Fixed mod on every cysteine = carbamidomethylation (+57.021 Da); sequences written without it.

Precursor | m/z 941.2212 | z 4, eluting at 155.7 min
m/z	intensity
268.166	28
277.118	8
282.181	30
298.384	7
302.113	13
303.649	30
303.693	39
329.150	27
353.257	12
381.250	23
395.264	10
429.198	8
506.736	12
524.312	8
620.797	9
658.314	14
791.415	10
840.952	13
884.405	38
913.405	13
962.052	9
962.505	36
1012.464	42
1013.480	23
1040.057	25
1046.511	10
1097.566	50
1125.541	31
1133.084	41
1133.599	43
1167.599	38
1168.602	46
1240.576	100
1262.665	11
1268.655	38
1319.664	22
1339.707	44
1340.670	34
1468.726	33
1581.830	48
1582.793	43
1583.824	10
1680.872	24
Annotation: none
Top hit: unassigned
Neutral mass: 3760.856 Da

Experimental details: The sample comes from Streptococcus mutans serotype C. Digestion was done with trypsin. The instrument in this experiment was Q Exactive HF.